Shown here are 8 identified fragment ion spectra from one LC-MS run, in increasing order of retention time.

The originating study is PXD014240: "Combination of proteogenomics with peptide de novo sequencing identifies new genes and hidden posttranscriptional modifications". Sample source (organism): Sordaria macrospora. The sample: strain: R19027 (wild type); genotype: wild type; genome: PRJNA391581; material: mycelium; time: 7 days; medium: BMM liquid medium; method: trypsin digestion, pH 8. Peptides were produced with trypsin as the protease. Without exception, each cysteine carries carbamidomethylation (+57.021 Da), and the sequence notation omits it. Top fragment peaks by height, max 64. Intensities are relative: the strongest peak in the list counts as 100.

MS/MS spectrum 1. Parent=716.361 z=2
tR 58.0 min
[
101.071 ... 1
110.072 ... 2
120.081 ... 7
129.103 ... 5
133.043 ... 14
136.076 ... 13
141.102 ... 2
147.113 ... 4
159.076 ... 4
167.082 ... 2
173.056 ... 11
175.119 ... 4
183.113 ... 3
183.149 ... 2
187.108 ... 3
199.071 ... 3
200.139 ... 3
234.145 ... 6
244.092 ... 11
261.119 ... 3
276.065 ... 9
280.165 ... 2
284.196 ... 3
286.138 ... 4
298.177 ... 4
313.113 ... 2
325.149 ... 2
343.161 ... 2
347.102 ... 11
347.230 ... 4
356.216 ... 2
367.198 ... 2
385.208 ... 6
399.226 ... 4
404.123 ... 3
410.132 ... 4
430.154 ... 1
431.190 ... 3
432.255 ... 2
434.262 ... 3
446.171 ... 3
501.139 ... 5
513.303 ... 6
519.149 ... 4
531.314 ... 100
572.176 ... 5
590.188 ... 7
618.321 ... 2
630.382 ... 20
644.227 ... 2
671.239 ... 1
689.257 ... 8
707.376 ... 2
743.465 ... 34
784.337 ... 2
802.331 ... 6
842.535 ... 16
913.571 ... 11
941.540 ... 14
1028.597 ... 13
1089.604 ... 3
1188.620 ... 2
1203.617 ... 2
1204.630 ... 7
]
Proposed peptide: DGACDAVLVPSLSK (confidence 99%)
From protein: SYO1-like TPR repeats domain-containing protein (SMACR_04804, A0A8S9A4B4)
Position in protein: 271-284
Neutral mass: 1430.707 Da
Residues the ladder does not order: D1-G2
Interpreted peaks: 129.103: y1-H2O, 133.043: immonium C(cam), 147.113: y1, 173.056: b2, 234.145: y2, 244.092: b3, 276.065: internal-CD, 280.165: internal-PSL-H2O, 284.196: internal-AVL, 286.138: internal-DAV, 298.177: internal-PSL, 347.102: internal-ACD, 347.230: y3, 385.208: internal-PSLS, 399.226: internal-DAVL, 404.123: b4, 434.262: y4, 446.171: internal-CDAV, 501.139: b5-H2O, 513.303: y5-H2O, 519.149: b5, 531.314: y5, 572.176: b6-H2O, 590.188: b6, 630.382: y6, 671.239: b7-H2O, 689.257: b7, 743.465: y7, 842.535: y8, 913.571: y9, 1028.597: y10, 1188.620: y11

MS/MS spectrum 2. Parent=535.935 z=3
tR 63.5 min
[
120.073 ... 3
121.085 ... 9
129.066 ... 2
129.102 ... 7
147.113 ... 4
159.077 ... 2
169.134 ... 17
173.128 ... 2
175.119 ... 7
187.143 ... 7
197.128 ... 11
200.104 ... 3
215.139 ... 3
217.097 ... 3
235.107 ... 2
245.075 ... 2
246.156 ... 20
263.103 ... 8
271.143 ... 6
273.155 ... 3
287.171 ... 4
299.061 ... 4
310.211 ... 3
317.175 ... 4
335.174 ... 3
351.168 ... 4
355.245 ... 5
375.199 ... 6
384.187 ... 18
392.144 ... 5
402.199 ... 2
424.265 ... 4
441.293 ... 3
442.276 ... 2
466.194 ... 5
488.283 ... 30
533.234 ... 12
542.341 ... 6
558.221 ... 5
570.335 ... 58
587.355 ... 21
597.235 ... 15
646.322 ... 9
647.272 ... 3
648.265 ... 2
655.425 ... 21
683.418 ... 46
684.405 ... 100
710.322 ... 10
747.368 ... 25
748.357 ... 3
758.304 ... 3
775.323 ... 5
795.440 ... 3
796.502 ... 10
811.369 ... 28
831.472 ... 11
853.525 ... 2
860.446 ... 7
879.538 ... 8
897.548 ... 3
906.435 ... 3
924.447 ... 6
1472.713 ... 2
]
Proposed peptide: FDEPSAQFPVIEAR (confidence 99%)
From protein: Uncharacterized protein (SMACR_07974, A0A8S8ZUF5)
Position in protein: 456-469
Neutral mass: 1604.783 Da
Residues the ladder does not order: F1-D2, P4-A6
Interpreted peaks: 159.077: internal-SA, 169.134: internal-PV-CO, 175.119: y1, 197.128: internal-PV, 200.104: internal-AQ, 235.107: a2, 245.075: internal-DE, 246.156: y2, 263.103: b2, 310.211: internal-PVI, 375.199: y3, 384.187: internal-PSAQ, 392.144: b3, 488.283: y4, 558.221: b5-H2O, 587.355: y5, 647.272: b6, 684.405: y6, 758.304: b7-NH3, 775.323: b7, 831.472: y7

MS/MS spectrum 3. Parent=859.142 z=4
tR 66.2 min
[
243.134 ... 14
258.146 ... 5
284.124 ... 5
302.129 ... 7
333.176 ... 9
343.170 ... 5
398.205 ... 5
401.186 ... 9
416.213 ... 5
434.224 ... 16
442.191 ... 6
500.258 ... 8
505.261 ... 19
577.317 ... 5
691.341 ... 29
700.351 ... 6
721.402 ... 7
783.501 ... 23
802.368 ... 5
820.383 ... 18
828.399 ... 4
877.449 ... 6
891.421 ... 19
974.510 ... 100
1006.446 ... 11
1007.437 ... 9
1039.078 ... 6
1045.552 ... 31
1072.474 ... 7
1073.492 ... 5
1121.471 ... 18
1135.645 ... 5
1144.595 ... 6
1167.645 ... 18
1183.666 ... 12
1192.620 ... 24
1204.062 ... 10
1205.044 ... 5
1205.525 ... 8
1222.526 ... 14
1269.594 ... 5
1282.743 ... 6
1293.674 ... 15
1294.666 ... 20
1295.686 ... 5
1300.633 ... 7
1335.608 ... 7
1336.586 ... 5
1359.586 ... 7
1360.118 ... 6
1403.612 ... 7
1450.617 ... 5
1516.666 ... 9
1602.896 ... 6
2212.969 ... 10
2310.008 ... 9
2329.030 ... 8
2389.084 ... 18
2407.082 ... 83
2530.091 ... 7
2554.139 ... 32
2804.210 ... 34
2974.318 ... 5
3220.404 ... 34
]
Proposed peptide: DVSSAGLSYFPPRHPDQEDLTDDAEWATGEK (confidence 99%)
From protein: Histidine kinase group protein (SMACR_00215, A0A8S9A4P1)
Position in protein: 1191-1221
Neutral mass: 3432.539 Da
Residues the ladder does not order: D1-S3, S4-A5, G6-L7, S8-Y9, R13-E18, G29-K31
Interpreted peaks: 258.146: y2-H2O, 284.124: b3-H2O, 302.129: b3, 333.176: y3, 416.213: y4-H2O, 434.224: y4, 442.191: b5-H2O, 505.261: y5, 691.341: y6, 700.351: internal-PPRHPD, 802.368: y7-H2O, 820.383: y7, 891.421: y8, 1006.446: y9, 1121.471: y10, 1204.062: y21^2, 1222.526: y11, 1335.608: y12, 1450.617: y13, 2212.969: y19, 2310.008: y20, 2389.084: y21-H2O, 2407.082: y21, 2554.139: y22, 2804.210: y24, 2974.318: y26

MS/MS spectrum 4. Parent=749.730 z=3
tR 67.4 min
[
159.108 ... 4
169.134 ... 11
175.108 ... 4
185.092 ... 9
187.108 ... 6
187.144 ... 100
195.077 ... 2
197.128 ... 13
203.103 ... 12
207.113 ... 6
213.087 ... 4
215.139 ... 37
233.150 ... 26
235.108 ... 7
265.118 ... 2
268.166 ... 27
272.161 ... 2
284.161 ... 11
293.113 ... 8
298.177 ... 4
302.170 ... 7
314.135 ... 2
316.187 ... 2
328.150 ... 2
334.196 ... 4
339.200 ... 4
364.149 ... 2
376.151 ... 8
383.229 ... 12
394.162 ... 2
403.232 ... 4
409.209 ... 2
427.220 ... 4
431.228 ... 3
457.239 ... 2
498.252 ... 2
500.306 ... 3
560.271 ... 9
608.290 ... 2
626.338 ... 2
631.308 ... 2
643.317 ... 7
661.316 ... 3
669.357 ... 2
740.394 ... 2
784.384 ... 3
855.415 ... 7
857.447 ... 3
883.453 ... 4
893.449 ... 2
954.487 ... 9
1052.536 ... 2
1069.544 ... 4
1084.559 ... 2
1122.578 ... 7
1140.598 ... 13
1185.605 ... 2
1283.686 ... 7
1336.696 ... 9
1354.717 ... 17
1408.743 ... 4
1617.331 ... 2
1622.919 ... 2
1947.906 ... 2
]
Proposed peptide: TISVVDNKPETVAPVAYETTI (confidence 90%)
From protein: Uncharacterized protein (SMACR_05393, A0A8S8ZQY0)
Position in protein: 140-160
Neutral mass: 2246.168 Da
Residues the ladder does not order: T1-I2, D6-V12, P14-E18, T20-I21
Interpreted peaks: 175.108: internal-TT-CO, 185.092: internal-TT-H2O, 187.108: internal-SV, 187.144: a2, 197.128: b2-H2O, 203.103: internal-TT, 207.113: internal-AY-CO, 215.139: b2, 233.150: y2, 235.108: internal-AY, 265.118: internal-YE-CO, 268.166: internal-VAP, 272.161: internal-TVA, 284.161: b3-H2O, 293.113: internal-YE, 302.170: b3, 316.187: y3-H2O, 328.150: internal-PET, 334.196: y3, 339.200: internal-APVA, 364.149: internal-AYE, 376.151: internal-YET-H2O, 383.229: b4-H2O, 394.162: internal-YET, 427.220: internal-PETV, 431.228: internal-PVAY, 457.239: internal-VDNK, 498.252: internal-PETVA, 500.306: b5, 560.271: internal-PVAYE, 608.290: y5-H2O, 661.316: internal-PVAYET, 669.357: b13-NH3^2, 893.449: y8, 1283.686: b12, 1336.696: b13-H2O, 1354.717: b13

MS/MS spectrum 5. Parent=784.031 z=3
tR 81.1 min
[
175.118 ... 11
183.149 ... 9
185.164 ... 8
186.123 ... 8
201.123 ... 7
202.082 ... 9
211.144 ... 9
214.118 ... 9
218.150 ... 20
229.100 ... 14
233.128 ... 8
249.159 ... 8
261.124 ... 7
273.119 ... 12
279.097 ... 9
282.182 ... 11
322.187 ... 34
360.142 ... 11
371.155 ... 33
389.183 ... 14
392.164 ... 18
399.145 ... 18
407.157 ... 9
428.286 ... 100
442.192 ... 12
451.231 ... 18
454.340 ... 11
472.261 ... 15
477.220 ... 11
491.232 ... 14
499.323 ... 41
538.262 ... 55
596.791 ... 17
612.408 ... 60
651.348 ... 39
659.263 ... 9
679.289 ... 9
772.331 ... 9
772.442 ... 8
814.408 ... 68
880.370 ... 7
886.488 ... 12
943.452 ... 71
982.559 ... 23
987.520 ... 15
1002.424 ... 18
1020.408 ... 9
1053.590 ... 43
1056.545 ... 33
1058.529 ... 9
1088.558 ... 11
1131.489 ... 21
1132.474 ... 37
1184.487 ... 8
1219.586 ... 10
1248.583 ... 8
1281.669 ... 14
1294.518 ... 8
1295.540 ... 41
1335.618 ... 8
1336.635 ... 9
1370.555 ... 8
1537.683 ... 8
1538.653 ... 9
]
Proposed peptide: THCPYLTEEYLEYLSEFR (confidence 99%)
From protein: nicotinate phosphoribosyltransferase (SMACR_01330, A0A8S8ZW58)
Position in protein: 82-99
Neutral mass: 2349.071 Da
Residues the ladder does not order: T1-C3, P4-Y5, T7-E8
Interpreted peaks: 175.118: y1, 261.124: y4-NH3^2, 322.187: y2, 360.142: internal-TEE, 371.155: a3, 399.145: b3, 451.231: y3, 538.262: y4, 651.348: y5, 659.263: b5, 772.331: b6, 814.408: y6, 943.452: y7, 1002.424: b8, 1056.545: y8, 1131.489: b9, 1219.586: y9, 1294.518: b10

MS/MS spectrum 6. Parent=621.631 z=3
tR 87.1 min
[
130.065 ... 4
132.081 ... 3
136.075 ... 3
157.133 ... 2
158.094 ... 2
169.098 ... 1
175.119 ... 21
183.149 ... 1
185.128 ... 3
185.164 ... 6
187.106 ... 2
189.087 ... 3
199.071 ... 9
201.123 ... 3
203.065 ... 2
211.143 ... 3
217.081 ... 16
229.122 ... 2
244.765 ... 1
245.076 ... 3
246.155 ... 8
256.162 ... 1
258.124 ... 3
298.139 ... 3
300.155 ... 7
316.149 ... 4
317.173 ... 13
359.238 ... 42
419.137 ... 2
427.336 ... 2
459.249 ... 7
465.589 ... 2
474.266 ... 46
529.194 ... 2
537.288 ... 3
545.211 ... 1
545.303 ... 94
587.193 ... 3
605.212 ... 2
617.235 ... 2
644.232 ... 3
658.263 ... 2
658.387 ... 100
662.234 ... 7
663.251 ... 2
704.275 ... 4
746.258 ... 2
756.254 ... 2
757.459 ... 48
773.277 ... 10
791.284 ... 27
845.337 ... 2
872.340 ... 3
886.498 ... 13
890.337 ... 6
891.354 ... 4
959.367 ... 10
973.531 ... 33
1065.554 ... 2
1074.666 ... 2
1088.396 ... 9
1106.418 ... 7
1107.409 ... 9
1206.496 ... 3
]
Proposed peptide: WADSSDEVSEVLADIAR (confidence 98%)
From protein: t-SNARE coiled-coil homology domain-containing protein (SMACR_04467, A0A8S9A1P0)
Position in protein: 83-99
Neutral mass: 1861.871 Da
Residues the ladder does not order: W1-A2, D3-D6
Interpreted peaks: 157.133: internal-LA-CO, 158.094: y1-NH3, 169.098: internal-VS-H2O, 175.119: y1, 185.128: internal-LA, 187.106: internal-VS, 189.087: internal-SE-CO, 199.071: internal-SE-H2O, 203.065: internal-DS, 217.081: internal-SE, 229.122: y4-NH3^2, 245.076: internal-DE, 246.155: y2, 258.124: b2, 298.139: internal-EVS-H2O, 300.155: internal-LAD, 316.149: internal-EVS, 359.238: y3, 474.266: y4, 545.303: y5, 644.232: b6-H2O, 658.387: y6, 662.234: b6, 757.459: y7, 773.277: b7-H2O, 791.284: b7, 872.340: b8-H2O, 886.498: y8, 959.367: b9-H2O, 973.531: y9, 1106.418: b10

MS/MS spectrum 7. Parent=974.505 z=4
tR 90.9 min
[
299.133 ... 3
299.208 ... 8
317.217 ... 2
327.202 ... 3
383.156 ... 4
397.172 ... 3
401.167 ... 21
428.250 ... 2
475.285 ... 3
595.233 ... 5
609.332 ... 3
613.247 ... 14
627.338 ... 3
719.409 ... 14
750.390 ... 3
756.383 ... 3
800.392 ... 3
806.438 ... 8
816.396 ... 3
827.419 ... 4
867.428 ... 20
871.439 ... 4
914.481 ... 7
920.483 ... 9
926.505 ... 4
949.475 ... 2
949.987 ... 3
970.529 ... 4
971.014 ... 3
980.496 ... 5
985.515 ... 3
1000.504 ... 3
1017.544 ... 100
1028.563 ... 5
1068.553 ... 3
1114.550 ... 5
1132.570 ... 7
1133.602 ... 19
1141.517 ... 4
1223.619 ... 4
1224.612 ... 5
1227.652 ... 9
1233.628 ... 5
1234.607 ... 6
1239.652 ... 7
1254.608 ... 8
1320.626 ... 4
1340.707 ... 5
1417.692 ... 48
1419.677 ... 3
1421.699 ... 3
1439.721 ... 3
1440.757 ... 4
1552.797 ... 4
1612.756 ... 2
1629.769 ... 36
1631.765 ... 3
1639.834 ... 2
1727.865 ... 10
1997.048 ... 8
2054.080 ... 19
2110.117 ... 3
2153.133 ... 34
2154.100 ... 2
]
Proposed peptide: GVGLTQAEAVLEAGAHVHVVDVLPDPSTDPNSPFSAVAK (confidence 99%)
From protein: Uncharacterized protein (SMACR_04992, A0A8S8ZZE8)
Position in protein: 96-134
Neutral mass: 3893.991 Da
Residues the ladder does not order: G1-L4, Q6-A7, L11-A13, G14-D21, P24-D25, P33-F34, S35-A36, V37-K39
Interpreted peaks: 299.133: internal-PNS, 299.208: y3-H2O, 317.217: y3, 327.202: b4, 397.172: internal-PDPS, 401.167: internal-DPST, 428.250: b5, 475.285: y5, 609.332: b7-H2O, 613.247: internal-PDPSTD, 627.338: b7, 719.409: y7, 756.383: b8, 806.438: y8, 827.419: b9, 920.483: y9, 926.505: b10, 1000.504: y10-NH3, 1017.544: y10, 1068.553: b22-NH3^2, 1114.550: y11-H2O, 1132.570: y11, 1133.602: b23^2, 1233.628: y12, 1239.652: b13, 1320.626: y13, 1417.692: y14, 1439.721: b29^2, 1612.756: y16-NH3, 1629.769: y16, 2054.080: b21, 2153.133: b22

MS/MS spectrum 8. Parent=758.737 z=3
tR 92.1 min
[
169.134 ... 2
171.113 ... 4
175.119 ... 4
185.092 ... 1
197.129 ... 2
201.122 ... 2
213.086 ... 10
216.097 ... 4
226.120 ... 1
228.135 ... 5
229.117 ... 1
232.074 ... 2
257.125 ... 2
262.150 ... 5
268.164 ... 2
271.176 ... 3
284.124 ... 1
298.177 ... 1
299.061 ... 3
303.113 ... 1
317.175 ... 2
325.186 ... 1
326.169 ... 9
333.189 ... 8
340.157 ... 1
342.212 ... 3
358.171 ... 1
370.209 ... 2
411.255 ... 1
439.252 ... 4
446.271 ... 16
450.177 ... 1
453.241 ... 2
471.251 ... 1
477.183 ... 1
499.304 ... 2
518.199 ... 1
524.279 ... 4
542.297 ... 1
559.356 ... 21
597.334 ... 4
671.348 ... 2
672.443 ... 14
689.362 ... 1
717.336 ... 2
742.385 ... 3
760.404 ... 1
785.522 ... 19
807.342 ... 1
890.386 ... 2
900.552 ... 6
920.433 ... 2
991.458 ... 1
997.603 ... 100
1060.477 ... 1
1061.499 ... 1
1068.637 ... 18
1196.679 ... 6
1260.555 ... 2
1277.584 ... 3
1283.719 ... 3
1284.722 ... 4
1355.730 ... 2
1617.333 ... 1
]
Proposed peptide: GIGAATAFACASQAPDLLILASR (confidence 99%)
From protein: NAD(P)-binding protein (SMACR_03592, A0A8S9A4M5)
Position in protein: 38-60
Neutral mass: 2273.189 Da
Residues the ladder does not order: G1-I2
Interpreted peaks: 171.113: b2, 175.119: y1, 185.092: internal-PD-CO, 201.122: internal-DL-CO, 213.086: internal-PD, 216.097: internal-SQ, 228.135: b3, 229.117: internal-DL, 232.074: internal-AC, 262.150: y2, 271.176: y5-H2O^2, 284.124: internal-APD, 303.113: internal-ACA, 326.169: internal-PDL, 333.189: y3, 342.212: a5, 358.171: internal-ASQA, 370.209: b5, 439.252: internal-PDLL, 446.271: y4, 450.177: internal-AFAC, 453.241: b6-H2O, 471.251: b6, 499.304: y9^2, 524.279: b7-H2O, 542.297: b7, 559.356: y5, 671.348: b8-H2O, 672.443: y6, 689.362: b8, 742.385: b9-H2O, 760.404: b9, 785.522: y7, 900.552: y8, 920.433: b10, 991.458: b11, 997.603: y9, 1060.477: b12-H2O, 1068.637: y10, 1196.679: y11, 1260.555: b14-NH3, 1277.584: b14, 1283.719: y12, 1284.722: y12 M+1